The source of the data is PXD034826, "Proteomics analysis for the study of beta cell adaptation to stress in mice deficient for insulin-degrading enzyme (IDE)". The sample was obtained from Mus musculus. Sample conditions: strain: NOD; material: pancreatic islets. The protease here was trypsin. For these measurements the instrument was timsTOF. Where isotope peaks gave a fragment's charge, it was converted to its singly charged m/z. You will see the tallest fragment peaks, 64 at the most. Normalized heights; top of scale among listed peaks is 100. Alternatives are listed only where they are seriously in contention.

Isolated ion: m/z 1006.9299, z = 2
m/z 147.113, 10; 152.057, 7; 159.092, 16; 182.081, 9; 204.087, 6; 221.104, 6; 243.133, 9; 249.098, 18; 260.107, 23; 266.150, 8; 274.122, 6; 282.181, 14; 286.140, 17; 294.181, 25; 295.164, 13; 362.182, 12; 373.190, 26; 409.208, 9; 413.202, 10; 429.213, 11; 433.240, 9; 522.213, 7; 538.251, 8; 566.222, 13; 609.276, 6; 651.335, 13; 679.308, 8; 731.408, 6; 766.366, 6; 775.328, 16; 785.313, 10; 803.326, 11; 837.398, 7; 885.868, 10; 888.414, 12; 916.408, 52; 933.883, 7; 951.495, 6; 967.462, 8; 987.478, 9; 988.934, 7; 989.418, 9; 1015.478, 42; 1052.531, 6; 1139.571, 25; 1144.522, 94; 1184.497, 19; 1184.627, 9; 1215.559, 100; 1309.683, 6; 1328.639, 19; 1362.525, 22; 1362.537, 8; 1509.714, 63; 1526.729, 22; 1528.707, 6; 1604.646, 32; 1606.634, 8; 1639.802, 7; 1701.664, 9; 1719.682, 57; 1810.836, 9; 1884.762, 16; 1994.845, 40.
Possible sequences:
1) IEWLESHQDADIEDFK and a calcium ion in place of two protons (+37.947 Da), position not fixed by the fragments, very likely, 90%
Organism: Mus musculus | Measured neutral mass: 2011.845 Da
Fragment annotation: 1719.68 [b14], 1604.65 [b13], 294.18 [y2], 1362.53 [b11], 159.09 [immonium W], 651.34 [y5], 429.21 [b3], 885.87 [y14(2+)], 147.11 [y1], 409.21 [y3], 243.13 [b2], 1701.66 [b14-H2O], 538.25 [y4], 837.40 [y7], 933.88 [b15(2+)], 522.21 [b8-H2O(2+)], 609.28 [y10(2+)], 766.37 [y6]